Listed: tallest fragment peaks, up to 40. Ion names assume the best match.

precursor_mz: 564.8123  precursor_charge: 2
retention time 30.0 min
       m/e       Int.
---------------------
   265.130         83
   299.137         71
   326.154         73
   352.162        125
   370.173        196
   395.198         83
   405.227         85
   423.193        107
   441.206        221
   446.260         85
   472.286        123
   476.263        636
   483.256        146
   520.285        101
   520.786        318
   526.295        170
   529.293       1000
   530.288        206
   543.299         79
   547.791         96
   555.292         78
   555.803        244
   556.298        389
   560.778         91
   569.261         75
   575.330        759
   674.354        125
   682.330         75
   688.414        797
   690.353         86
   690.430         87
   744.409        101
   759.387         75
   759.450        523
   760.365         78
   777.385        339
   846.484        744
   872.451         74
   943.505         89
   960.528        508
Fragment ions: y3 405.227, y4 476.263, y5 575.330, y6 688.414, y7 759.450, y8 846.484, y9 960.528, y10 2+ 529.293, b4 370.173, b5 441.206, y9-NH3 943.505, y10-H2O 2+ 520.285, y10-NH3 2+ 520.786, b3-H2O 265.130, b4-H2O 352.162, b5-H2O 423.193, precursor-H2O 2+ 555.803, precursor-NH3 2+ 556.298, int PNSAL 483.256
Suggested sequence: APNSALVAVMR
Probability correct: 99%
Runners-up: none found
Mods: none
Formula: C48H85N15O14S
Calculated monoisotopic mass: 1127.6121 Da
Precursor error: -1.8 ppm
Bonds covered: 8 of 10
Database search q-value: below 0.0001
Precursor neutral mass: 1127.610 Da
Stretches of unproven order: V9-R11

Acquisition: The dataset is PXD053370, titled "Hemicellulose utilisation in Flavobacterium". The sample derives from Flavobacterium sp. F52. Digested with trypsin. The peptides were measured on Orbitrap Fusion.